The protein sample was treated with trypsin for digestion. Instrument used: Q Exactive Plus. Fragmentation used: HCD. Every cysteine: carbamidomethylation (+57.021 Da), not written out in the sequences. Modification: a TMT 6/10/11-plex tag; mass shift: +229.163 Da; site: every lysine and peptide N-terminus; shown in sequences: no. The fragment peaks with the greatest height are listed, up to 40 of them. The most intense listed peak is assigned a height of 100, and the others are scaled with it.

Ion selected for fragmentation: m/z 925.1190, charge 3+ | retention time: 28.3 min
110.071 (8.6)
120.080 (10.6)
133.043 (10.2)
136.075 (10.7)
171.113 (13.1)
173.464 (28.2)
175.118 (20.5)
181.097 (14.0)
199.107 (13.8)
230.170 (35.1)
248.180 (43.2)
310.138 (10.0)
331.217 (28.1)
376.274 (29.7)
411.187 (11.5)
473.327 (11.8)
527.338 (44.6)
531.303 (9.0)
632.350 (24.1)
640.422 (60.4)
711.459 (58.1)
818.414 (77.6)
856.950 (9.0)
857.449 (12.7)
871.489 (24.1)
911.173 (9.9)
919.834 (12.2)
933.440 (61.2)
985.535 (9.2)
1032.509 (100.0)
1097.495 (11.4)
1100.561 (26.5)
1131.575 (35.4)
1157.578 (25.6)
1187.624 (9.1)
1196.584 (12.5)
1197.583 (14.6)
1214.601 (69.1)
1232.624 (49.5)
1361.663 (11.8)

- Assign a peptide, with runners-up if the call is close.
  TPVLACNDGGPTETVVDGETGWLR
Estimated confidence: good

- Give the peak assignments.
    133.04 imm C(cam)
  171.11 internal-PT-CO
  175.12 y1
  181.10 internal-PT-H2O
  199.11 internal-PT
  230.17 intact tag
  331.22 b1
  527.34 b3
  531.30 y4
  632.35 y5
  640.42 b4
  711.46 b5
  818.41 y7
  871.49 b6
  933.44 y8
  985.54 b7
  1032.51 y9
  1100.56 b8
  1131.58 y10
  1157.58 b9
  1196.58 b10-H2O
  1197.58 b10-NH3
  1214.60 b10
  1232.62 y11
  1361.66 y12

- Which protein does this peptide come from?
  Alpha-1,3/1,6-mannosyltransferase ALG2 (CTHT_0007110, G0RYL4, Chaetomium thermophilum), residues 304 to 327.